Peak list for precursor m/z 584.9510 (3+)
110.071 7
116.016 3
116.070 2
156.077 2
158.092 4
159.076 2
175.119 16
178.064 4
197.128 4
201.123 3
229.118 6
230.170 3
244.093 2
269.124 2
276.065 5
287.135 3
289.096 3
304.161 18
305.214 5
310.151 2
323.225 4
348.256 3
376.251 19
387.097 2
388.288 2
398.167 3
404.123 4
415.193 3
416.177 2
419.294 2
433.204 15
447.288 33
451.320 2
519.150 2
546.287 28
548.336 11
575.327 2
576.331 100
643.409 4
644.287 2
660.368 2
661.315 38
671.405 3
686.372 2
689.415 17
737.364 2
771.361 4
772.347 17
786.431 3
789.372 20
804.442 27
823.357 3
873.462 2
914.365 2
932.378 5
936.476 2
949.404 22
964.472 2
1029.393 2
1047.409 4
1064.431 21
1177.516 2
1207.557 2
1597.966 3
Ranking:
* (tmtpro)-AAEIDC(cam)QDIEER (confidence 99%)
Mods: a TMTpro tag on the N-terminus and carbamidomethylation on C6
Molecular formula: C65[13C]7H118N18[15N]2O28S
Mass error: -0.5 ppm
Share of listed intensity explained: 88%
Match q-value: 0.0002
Stretches of unproven order: none
Annotated peaks:
mz,ion
158.092,y1-NH3
175.119,y1
201.123,internal ID-CO
229.118,internal ID
244.093,internal QD
276.065,internal DC(cam)
287.135,y2-NH3
289.096,internal C(cam)Q
304.161,y2
305.214,whole tag
348.256,a1
376.251,b1
404.123,internal DC(cam)Q
415.193,y3-H2O
416.177,y3-NH3
419.294,a2
433.204,y3
447.288,b2
519.150,internal DC(cam)QD
546.287,y4
548.336,a3
576.331,b3
644.287,y5-NH3
661.315,y5
671.405,b4-H2O
689.415,b4
771.361,y6-H2O
772.347,y6-NH3
786.431,b5-H2O
789.372,y6
804.442,b5
932.378,y7-NH3
936.476,a6
949.404,y7
964.472,b6
1047.409,y8-NH3
1064.431,y8
1177.516,y9
1207.557,b8

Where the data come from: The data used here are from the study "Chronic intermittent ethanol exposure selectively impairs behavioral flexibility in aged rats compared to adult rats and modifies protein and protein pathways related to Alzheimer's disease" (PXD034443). The analysed material came from Rattus norvegicus. The protease here was trypsin. The instrument was Q Exactive HF.